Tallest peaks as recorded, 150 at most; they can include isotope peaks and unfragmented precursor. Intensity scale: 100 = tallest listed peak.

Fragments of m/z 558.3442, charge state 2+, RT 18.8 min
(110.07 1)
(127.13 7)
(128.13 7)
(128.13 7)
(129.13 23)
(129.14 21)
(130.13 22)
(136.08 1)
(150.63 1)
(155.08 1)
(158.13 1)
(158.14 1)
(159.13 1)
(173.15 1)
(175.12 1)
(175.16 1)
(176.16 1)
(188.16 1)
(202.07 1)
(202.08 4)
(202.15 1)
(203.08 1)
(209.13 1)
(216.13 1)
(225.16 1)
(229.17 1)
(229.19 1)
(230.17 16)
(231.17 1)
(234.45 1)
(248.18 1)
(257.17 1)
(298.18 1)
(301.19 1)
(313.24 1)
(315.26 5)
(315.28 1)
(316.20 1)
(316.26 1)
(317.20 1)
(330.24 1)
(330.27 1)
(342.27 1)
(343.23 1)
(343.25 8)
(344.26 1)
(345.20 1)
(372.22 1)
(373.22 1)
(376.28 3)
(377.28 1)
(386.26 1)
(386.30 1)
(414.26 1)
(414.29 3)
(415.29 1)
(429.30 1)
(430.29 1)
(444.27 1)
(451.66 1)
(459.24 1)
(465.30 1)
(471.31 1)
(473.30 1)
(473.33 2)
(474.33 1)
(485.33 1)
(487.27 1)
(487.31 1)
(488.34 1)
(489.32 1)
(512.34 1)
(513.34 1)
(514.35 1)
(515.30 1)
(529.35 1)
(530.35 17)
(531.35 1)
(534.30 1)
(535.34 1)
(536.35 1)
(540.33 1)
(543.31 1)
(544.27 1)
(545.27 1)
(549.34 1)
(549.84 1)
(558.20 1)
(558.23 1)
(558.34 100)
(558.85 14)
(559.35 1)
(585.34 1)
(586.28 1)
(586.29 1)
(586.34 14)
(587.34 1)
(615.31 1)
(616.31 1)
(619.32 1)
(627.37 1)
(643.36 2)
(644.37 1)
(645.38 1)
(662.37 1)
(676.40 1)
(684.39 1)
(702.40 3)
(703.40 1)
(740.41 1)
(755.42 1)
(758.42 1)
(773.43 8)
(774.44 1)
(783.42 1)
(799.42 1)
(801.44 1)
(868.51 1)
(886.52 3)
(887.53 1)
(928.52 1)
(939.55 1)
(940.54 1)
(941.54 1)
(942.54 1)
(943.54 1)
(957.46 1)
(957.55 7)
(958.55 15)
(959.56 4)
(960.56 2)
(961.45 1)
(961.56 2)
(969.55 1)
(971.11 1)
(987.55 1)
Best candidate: [TMT6plex]-IAGDGPK[TMT6plex]
Match probability: 99%
PTMs: a TMT 6/10/11-plex tag on the N-terminus and a TMT 6/10/11-plex tag on K7
Formula: C44[13C]8H88N10[15N]2O14
Error: -1.2 ppm
Share of listed intensity explained: 82%
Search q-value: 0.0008
Precursor neutral mass: 1114.674 Da
Order not shown by the fragments: none
Peak assignments: 376.28 [y1+] | 473.33 [y2+] | 530.35 [y3+] | 645.38 [y4+] | 702.40 [y5+] | 773.43 [y6+] | 343.25 [b1+] | 414.29 [b2+] | 471.31 [b3+] | 586.34 [b4+] | 643.36 [b5+] | 740.41 [b6+] | 512.34 [y3-H2O+] | 627.37 [y4-H2O+] | 684.39 [y5-H2O+] | 755.42 [y6-H2O+] | 315.26 [a1+] | 386.30 [a2+] | 549.34 [prec-H2O++] | 558.34 [prec++] | 155.08 [int. GP] | 230.17 [intact tag] | 127.13 [tag reporter] | 128.13 [tag reporter] | 128.13 [tag reporter] | 129.13 [tag reporter] | 129.14 [tag reporter] | 130.13 [tag reporter] | 231.17 [intact tag 13C] | 316.26 [a1+ 13C] | 344.26 [b1+ 13C] | 377.28 [y1+ 13C] | 415.29 [b2+ 13C] | 474.33 [y2+ 13C] | 531.35 [y3+ 13C] | 549.84 [prec-H2O++ 13C] | 558.85 [prec++ 13C] | 559.35 [prec++ 13C2] | 587.34 [b4+ 13C] | 644.37 [b5+ 13C] | 703.40 [y5+ 13C] | 774.44 [y6+ 13C]

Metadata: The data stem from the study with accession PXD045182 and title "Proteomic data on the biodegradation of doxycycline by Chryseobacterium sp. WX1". This one is from Chryseobacterium sp. P567. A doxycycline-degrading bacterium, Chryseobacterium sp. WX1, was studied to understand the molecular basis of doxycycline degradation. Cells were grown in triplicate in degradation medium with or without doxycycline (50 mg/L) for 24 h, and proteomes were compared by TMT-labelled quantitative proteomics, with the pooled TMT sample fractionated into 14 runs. The protease used was trypsin. How were the spectra acquired? On Orbitrap Exploris 480, using HCD.